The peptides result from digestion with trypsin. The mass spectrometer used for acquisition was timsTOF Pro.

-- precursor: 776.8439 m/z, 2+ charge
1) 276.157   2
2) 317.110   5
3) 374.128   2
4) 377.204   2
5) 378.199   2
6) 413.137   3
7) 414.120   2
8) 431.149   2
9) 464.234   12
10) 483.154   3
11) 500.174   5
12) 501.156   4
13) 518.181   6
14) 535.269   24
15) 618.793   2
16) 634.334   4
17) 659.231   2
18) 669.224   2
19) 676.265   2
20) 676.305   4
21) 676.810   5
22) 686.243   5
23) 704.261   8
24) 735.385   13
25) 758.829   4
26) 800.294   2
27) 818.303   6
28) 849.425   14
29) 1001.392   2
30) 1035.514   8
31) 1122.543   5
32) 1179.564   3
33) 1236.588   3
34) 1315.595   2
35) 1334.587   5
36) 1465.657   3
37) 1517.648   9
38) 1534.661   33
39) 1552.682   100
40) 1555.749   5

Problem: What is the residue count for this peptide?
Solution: 15 residues.

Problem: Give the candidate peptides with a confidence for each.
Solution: SNDGGSWNTVASTEK, probability 0.99

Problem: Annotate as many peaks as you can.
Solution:
- y2, 276.157
- y3, 377.204
- y4, 464.234
- y5, 535.269
- y6, 634.334
- y7, 735.385
- y8, 849.425
- y9, 1035.514
- y10, 1122.543
- y11, 1179.564
- y12, 1236.588
- y12++, 618.793
- y13++, 676.305
- y14, 1465.657
- b3, 317.110
- b4, 374.128
- b5, 431.149
- b6, 518.181
- b7, 704.261
- b8, 818.303
- y13-NH3, 1334.587
- b5-H2O, 413.137
- b5-NH3, 414.120
- b6-H2O, 500.174
- b6-NH3, 501.156
- b7-H2O, 686.243
- b8-H2O, 800.294
- b10-NH3, 1001.392
- a7, 676.265
- parent, 1552.682
- y13++ M+1, 676.810

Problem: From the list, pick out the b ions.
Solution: b3, b4, b5, b6, b7 and b8.

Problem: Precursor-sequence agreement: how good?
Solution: Calculated m/z: 776.8473; error: -4.4 ppm.

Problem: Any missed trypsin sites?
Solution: Zero missed sites.